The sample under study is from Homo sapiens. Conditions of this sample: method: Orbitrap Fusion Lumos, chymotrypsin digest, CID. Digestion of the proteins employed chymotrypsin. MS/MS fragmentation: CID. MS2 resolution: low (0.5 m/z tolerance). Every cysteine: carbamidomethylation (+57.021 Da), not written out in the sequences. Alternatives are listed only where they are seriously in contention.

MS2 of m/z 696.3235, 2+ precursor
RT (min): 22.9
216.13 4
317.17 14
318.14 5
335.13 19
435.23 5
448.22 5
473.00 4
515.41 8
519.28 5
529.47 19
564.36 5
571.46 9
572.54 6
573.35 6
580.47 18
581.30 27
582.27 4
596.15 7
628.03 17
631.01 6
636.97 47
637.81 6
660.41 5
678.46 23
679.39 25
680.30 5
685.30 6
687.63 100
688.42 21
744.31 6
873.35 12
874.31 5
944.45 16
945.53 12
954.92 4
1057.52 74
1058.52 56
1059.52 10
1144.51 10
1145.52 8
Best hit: GQSRDAEEAISQT [99%]
Molecular formula: C54H90N18O25
Backbone bonds with an ion: 6 of 12
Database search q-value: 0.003
Source protein: Collagen alpha-1(VI) chain (COL6A1, P12109)
Protein positions: 219-231
Organism: Homo sapiens
Peptide ends: one end was not made by the enzyme
Order not shown by the fragments: G1-E7
Fragment matches:
* 335.13 = y_3
* 448.22 = y_4
* 519.28 = y_5
* 744.31 = b_7
* 873.35 = b_8
* 944.45 = b_9
* 1057.52 = b_10
* 529.47 = b_10^2+
* 1144.51 = b_11
* 636.97 = b_12^2+
* 317.17 = y_3-18
* 687.63 = p-18^2+
* 874.31 = b_8 13C
* 945.53 = b_9 13C
* 1058.52 = b_10 13C
* 1145.52 = b_11 13C